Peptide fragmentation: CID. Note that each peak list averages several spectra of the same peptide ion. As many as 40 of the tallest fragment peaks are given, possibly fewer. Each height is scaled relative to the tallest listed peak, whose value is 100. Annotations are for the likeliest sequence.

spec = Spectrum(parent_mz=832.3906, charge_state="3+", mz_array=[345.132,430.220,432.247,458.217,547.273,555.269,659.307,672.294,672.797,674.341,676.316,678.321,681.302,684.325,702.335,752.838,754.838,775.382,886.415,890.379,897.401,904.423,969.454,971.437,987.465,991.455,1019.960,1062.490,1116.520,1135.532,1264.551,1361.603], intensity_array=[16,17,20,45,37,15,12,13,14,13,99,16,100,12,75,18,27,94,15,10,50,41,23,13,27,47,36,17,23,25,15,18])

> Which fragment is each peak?
a5 (430.22) | y4 (432.25) | b5 (458.22) | y5 (547.27) | b6 (555.27) | y13-H2O^2+ (672.29) | y13-H2O^2+ M+1 (672.80) | a7 (674.34) | y6 (676.32) | y13^2+ (681.30) | b7-H2O (684.33) | b7 (702.34) | y14^2+ (754.84) | y7 (775.38) | b9 (886.42) | y17^2+ (897.40) | y8 (904.42) | b10-H2O (969.45) | b10 (987.47) | y9 (991.46) | y10 (1062.49) | b11-H2O (1116.52) | y12 (1264.55) | y13 (1361.60)

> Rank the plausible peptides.
1. ALSDAPFPSTFPSDASEVEDSVAR	very high, 99%

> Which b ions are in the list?
b5, b6, b7, b9 and b10.